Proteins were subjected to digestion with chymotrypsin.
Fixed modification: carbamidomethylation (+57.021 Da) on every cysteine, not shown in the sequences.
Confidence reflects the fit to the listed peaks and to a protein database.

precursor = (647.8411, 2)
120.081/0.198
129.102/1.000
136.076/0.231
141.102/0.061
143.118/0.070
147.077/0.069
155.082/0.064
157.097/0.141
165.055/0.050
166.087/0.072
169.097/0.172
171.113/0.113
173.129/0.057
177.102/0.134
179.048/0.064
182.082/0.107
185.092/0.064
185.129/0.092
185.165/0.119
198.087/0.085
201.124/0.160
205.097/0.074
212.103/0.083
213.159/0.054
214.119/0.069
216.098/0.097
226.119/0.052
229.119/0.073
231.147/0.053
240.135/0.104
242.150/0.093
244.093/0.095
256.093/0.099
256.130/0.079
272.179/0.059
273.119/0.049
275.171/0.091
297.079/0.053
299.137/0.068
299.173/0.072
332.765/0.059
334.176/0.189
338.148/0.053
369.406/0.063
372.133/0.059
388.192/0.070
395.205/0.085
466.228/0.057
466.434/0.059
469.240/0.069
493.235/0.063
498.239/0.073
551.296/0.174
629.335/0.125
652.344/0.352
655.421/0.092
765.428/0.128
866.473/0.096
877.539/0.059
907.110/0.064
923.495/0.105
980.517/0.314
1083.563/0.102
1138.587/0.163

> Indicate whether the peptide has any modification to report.
Modifications to report: none.

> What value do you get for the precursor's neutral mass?
Applying (m/z − 1.00728) × 2 yields 1293.668 Da.

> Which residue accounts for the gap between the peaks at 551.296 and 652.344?
Gap 101.048: threonine (T), residue mass 101.048.

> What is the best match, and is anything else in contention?
GVGTGGTITGVGRY
Reliability: 99%
Alternatives: none

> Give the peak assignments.
182.082 [y1+], 395.205 [y3+], 551.296 [y5+], 652.344 [y6+], 765.428 [y7+], 866.473 [y8+], 923.495 [y9+], 980.517 [y10+], 1138.587 [y12+], 157.097 [b2+], 214.119 [b3+], 129.102 [a2+], 198.087 [int. GTG-H2O], 216.098 [int. GTG], 273.119 [int. GTGG], 136.076 [immonium Y]